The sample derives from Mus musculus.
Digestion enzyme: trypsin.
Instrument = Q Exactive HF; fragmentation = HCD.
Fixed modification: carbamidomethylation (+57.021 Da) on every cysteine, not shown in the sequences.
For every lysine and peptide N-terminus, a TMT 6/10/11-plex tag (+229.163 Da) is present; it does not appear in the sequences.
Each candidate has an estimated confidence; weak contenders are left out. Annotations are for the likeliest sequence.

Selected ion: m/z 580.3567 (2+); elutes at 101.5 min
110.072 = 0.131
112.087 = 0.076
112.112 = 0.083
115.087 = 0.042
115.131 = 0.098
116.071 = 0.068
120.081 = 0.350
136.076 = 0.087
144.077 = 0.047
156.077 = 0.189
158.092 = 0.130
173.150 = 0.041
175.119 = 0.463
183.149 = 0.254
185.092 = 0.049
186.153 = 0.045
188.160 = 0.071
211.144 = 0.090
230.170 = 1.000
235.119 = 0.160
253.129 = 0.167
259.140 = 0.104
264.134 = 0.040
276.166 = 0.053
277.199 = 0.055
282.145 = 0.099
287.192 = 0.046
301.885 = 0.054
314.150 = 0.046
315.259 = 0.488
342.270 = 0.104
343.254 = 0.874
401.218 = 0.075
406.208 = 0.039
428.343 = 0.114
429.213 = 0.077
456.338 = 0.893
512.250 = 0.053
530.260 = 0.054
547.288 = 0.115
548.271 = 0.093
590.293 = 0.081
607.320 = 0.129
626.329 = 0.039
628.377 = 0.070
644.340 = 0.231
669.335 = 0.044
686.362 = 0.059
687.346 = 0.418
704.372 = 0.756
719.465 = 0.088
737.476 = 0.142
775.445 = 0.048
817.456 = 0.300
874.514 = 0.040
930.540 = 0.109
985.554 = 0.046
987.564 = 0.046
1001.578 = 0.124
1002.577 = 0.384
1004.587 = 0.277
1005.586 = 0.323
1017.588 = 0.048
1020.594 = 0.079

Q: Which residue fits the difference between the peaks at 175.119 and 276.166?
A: For a gap of 101.047, the match is threonine (T), with residue mass 101.048.

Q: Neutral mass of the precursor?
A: 1158.699 Da; that is (m/z − 1.00728) times 2.

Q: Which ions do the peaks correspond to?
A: 112.087 imm. R-NH3, 120.081 imm. F, 158.092 y1-NH3, 175.119 y1, 183.149 int(IP-CO), 185.092 int(PS), 211.144 int(IP), 230.170 cleaved tag, 259.140 y2-NH3, 264.134 int(PPS-H2O), 276.166 y2, 282.145 int(PPS), 315.259 a1, 343.254 b1, 406.208 y3-NH3, 428.343 a2, 429.213 int(PPSF), 456.338 b2, 530.260 int(PPSFT), 590.293 y5-NH3, 607.320 y5, 686.362 y6-H2O, 687.346 y6-NH3, 704.372 y6, 719.465 b5-H2O, 737.476 b5, 817.456 y7

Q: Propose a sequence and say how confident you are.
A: IIPPSFTR
Estimated confidence: near certain

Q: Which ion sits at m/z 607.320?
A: The ion observed at m/z 607.320 is y5. It represents the last 5 residues (PSFTR), charge 1+.

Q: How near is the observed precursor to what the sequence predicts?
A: A theoretical m/z of 580.3555 puts the error at +2.1 ppm.

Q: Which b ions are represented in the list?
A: b1, b2 and b5.